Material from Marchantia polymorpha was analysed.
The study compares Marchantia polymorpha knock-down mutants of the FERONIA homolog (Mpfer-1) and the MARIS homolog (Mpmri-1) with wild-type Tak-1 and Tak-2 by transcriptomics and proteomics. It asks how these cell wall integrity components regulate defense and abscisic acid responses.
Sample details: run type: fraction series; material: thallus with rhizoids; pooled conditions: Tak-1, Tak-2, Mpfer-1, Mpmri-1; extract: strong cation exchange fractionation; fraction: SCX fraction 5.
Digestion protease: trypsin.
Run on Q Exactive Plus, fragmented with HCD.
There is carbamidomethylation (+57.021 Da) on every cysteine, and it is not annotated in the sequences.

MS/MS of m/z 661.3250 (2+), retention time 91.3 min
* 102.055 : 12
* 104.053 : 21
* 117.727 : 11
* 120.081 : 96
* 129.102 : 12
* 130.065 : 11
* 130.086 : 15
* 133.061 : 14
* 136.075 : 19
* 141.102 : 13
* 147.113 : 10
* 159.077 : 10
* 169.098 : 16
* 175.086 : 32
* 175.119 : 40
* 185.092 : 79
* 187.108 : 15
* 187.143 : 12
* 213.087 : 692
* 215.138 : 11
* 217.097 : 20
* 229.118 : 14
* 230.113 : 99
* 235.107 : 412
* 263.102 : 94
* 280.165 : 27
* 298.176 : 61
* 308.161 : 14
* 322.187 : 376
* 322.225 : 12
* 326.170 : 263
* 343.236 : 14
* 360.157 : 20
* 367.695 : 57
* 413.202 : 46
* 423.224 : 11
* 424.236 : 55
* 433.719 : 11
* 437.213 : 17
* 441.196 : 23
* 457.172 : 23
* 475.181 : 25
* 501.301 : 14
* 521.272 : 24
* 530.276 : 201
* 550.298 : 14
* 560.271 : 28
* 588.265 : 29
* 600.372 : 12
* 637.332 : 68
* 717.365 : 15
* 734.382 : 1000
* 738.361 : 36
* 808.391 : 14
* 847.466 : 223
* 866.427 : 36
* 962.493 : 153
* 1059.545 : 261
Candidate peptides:
* DFPDLPSLDFR (prob. 0.99)
Theoretical neutral mass: 1320.6350 Da; Precursor mass error: +0.3 ppm; Explained intensity: 89%; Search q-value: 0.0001; Order taken from the database: D1-F2
Identified fragments: 120.08 Imm-F, 175.12 y1, 185.09 int. PS, 213.09 int. PD, 229.12 int. DL, 235.11 a2, 263.10 b2, 280.17 int. LPS-H2O, 298.18 int. LPS, 322.19 y2, 326.17 int. PDL, 360.16 b3, 367.70 y6++, 413.20 int. DLPS, 423.22 int. PDLP, 424.24 y7++, 437.21 y3, 457.17 b4-H2O, 475.18 b4, 521.27 y9-H2O++, 530.28 y9++, 550.30 y4, 560.27 a5, 588.27 b5, 637.33 y5, 734.38 y6, 847.47 y7, 962.49 y8, 1059.55 y9